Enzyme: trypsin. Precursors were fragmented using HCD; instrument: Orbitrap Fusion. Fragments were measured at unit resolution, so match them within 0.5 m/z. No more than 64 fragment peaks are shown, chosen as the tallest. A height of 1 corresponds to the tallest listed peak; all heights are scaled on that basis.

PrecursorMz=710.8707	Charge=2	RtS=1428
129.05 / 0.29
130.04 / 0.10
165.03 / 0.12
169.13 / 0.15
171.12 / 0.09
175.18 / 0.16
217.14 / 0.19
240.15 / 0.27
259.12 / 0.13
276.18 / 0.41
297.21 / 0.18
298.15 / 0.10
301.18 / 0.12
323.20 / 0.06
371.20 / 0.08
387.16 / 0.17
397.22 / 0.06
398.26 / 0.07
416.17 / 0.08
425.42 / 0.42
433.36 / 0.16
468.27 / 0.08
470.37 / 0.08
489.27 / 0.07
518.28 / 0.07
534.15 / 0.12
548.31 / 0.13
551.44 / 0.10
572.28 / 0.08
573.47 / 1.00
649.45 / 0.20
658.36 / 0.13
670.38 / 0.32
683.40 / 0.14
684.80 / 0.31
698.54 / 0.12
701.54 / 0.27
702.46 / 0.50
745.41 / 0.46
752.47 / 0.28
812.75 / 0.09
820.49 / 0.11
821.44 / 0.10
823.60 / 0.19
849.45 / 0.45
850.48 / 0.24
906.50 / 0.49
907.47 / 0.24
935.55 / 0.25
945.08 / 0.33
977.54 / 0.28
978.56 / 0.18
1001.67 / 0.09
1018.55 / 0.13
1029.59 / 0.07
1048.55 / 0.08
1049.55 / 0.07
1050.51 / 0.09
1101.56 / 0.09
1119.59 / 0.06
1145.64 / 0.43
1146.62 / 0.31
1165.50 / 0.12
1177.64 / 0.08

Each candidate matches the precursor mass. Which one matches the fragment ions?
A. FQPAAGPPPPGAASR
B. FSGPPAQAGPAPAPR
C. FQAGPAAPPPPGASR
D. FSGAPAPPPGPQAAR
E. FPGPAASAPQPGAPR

It's A: FQPAAGPPPPGAASR. The counts of b and y ions that match are 12 for A, 3 for B, 7 for C, 2 for D and 4 for E.

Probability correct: 0.99
Interpreted peaks: 175.18 = y1 | 259.12 = b2-NH3 | 276.18 = b2 | 387.16 = y4-NH3 | 425.42 = y9 2+ | 489.27 = y11 2+ | 572.28 = b6 | 573.47 = y13 2+ | 752.47 = y8 | 849.45 = y9 | 850.48 = y9 isotope | 906.50 = y10 | 907.47 = y10 isotope | 977.54 = y11 | 978.56 = y11 isotope | 1048.55 = y12 | 1145.64 = y13 | 1146.62 = y13 isotope